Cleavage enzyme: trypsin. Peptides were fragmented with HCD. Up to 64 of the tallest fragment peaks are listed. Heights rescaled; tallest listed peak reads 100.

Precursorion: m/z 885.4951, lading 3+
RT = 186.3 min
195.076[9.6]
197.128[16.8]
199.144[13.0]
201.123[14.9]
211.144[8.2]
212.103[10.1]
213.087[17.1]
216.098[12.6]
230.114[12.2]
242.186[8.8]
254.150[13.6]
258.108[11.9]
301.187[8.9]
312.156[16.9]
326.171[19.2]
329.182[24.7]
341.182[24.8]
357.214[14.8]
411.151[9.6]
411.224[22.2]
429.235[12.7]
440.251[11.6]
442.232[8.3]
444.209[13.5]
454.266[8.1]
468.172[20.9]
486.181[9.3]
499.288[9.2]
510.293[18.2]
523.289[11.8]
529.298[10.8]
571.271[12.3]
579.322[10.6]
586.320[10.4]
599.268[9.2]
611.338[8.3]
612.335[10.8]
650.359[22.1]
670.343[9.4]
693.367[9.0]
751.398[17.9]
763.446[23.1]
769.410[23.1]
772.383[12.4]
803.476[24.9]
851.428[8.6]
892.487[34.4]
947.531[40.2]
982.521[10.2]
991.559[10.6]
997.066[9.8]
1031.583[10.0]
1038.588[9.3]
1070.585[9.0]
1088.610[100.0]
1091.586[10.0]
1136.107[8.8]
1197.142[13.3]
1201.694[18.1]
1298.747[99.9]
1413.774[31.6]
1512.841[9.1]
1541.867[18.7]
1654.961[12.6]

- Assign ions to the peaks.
  int(PV) (197.13), int(TV) (201.12), int(PL) (211.14), int(DP) (213.09), int(ASG) (216.10), a2 (230.11), int(LK) (242.19), b2 (258.11), int(DPL) (326.17), int(SGIA) (329.18), int(KDP) (341.18), int(LKD) (357.21), int(LKDP) (454.27), b5-NH3 (486.18), int(PVELA) (510.29), y5 (579.32), b6-NH3 (599.27), y6 (650.36), y7 (763.45), y8 (892.49), b10-H2O (982.52), y9 (991.56), b20(2+) (1038.59), y10 (1088.61), y11 (1201.69), y12 (1298.75), y13 (1413.77), y14 (1541.87), y15 (1654.96)

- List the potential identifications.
  #1 QETSGIATVILKDPLPVELASGLFR - 99%

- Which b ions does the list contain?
  b2 and b20.

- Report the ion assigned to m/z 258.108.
  The identity of the m/z 258.108 peak is b2: the first 2 residues (QE), charge 1+.

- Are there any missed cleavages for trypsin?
  Count: 1. Location: after K12.

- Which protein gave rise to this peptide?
  Aminopeptidase P (pepP, Q8KC18), residues 72 to 96.